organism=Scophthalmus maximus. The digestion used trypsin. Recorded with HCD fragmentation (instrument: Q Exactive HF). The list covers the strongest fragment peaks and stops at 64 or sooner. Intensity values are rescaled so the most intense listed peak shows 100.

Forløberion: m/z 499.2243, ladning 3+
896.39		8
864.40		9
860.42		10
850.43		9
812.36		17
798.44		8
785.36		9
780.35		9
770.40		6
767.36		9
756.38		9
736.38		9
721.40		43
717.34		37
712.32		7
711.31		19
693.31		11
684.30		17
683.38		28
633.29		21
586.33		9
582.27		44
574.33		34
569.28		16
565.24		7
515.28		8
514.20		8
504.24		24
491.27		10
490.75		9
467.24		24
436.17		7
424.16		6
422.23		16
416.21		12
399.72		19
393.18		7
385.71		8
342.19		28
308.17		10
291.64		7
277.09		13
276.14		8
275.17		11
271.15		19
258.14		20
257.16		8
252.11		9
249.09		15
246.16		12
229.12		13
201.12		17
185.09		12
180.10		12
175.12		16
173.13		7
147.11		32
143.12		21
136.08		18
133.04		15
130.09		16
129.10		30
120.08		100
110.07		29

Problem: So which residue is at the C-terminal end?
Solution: Lysine (K).

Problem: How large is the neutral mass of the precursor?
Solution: 1494.651 Da [(m/z − 1.00728) × 3].

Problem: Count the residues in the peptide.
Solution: Peptide length = 12 residues.

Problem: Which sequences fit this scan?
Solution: {"GIHNFDTEC[Carbamidomethyl]FQK": "99%"}

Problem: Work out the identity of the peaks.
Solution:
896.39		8 [b8-18]
864.40		9 [?]
860.42		10 [?]
850.43		9 [?]
812.36		17 [y6]
798.44		8 [?]
785.36		9 [b7]
780.35		9 [?]
770.40		6 [?]
767.36		9 [b7-18]
756.38		9 [?]
736.38		9 [?]
721.40		43 [?]
717.34		37 [?]
712.32		7 [?]
711.31		19 [y5]
693.31		11 [y5-18]
684.30		17 [?]
683.38		28 [?]
633.29		21 [?]
586.33		9 [?]
582.27		44 [y4]
574.33		34 [?]
569.28		16 [b5]
565.24		7 [y4-17]
515.28		8 [?]
514.20		8 [int HNFD]
504.24		24 [?]
491.27		10 [?]
490.75		9 [?]
467.24		24 [?]
436.17		7 [int C[Carbamidomethyl]FQ]
424.16		6 [?]
422.23		16 [?]
416.21		12 [?]
399.72		19 [?]
393.18		7 [b7(2+)]
385.71		8 [?]
342.19		28 [?]
308.17		10 [b3]
291.64		7 [y4(2+)]
277.09		13 [?]
276.14		8 [?]
275.17		11 [y2]
271.15		19 [?]
258.14		20 [y2-17]
257.16		8 [y2-18]
252.11		9 [?]
249.09		15 [?]
246.16		12 [?]
229.12		13 [?]
201.12		17 [?]
185.09		12 [?]
180.10		12 [?]
175.12		16 [?]
173.13		7 [?]
147.11		32 [y1]
143.12		21 [a2]
136.08		18 [?]
133.04		15 [imm. C(cam)]
130.09		16 [y1-17]
129.10		30 [y1-18]
120.08		100 [imm. F]
110.07		29 [imm. H]

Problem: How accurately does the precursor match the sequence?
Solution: m/z (calc) = 499.2260; error = -3.4 ppm.